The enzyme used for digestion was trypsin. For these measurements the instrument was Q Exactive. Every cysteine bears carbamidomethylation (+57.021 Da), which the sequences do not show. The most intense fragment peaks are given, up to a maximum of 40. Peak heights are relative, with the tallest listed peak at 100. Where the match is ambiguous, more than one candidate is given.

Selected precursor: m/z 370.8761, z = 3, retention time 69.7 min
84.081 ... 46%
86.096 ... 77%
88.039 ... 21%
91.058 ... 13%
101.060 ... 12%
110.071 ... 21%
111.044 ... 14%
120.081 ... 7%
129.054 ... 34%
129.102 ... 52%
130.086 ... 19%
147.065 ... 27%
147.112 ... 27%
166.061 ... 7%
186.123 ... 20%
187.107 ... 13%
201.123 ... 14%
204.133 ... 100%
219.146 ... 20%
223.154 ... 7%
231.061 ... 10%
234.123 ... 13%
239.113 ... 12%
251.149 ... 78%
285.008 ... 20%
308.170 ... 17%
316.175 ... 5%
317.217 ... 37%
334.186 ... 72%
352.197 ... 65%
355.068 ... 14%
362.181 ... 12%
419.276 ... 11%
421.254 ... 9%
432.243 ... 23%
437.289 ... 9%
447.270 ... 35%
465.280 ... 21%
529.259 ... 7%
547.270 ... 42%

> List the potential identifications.
LHTIVDDIGK, firm, 99%

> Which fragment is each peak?
y(1): 147.112
y(2): 204.133
y(3): 317.217
y(4): 432.243
y(5): 547.270
b(2): 251.149
b(3): 352.197
b(4): 465.280
y(1)-18: 129.102
y(1)-17: 130.086
y(2)-18: 186.123
y(2)-17: 187.107
y(5)-18: 529.259
b(3)-18: 334.186
b(4)-18: 447.270
a(2): 223.154
a(4): 437.289
int. DD: 231.061
int. HT: 239.113
Imm-K-17: 84.081
Imm-L/I: 86.096
Imm-D: 88.039
Imm-H: 110.071

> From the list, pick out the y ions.
y1, y2, y3, y4 and y5.

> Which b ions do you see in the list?
b2, b3 and b4.

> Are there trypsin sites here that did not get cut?
None.